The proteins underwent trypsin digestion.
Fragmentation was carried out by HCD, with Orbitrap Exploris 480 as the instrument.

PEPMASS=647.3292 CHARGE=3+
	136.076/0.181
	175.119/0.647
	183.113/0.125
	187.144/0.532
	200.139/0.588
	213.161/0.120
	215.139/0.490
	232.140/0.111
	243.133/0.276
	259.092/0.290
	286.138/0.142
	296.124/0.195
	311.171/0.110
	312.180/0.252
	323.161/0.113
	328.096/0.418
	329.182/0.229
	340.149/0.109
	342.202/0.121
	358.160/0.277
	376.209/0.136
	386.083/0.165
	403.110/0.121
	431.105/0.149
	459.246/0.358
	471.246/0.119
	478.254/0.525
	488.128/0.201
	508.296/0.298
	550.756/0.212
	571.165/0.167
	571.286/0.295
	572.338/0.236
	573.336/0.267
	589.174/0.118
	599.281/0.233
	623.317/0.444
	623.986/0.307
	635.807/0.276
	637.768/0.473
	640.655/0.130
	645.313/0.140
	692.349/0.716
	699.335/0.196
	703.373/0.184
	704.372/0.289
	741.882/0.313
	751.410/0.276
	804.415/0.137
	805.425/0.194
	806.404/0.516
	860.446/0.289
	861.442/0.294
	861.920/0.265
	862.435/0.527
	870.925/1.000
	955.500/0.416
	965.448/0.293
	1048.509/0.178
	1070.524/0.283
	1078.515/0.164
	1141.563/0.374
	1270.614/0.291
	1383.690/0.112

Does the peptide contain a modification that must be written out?
Yes, it bears deamidation on N9.

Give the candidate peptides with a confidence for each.
  AKEEVLEAN[+0.9840]GFKDAYVR - 99%

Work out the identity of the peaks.
870.93 [y15^2], 692.35 [y12^2], 175.12 [y1], 200.14 [b2], 478.25 [y8^2], 806.40 [y14^2], 215.14 [internal LE-28], 623.32 [y5], 955.50 [y8], 1141.56 [y10], 741.88 [y13^2], 571.29 [y10^2], 1270.61 [y11], 259.09 [internal EE], 1070.52 [y9], 358.16 [internal EEV], 635.81 [y11^2], 751.41 [y6], 243.13 [internal LE], 861.92 [y15-18^2], 329.18 [b3], 136.08 [immonium Y], 376.21 [y6^2], 183.11 [b2-17], 342.20 [internal EVL], 213.16 [internal VL], 471.25 [internal EEVL], 1383.69 [y12], 311.17 [b3-18], 340.15 [internal EEV-18]

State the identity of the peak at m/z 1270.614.
That peak, m/z 1270.614, is y11: the last 11 residues (EANGFKDAYVR), charge 1+.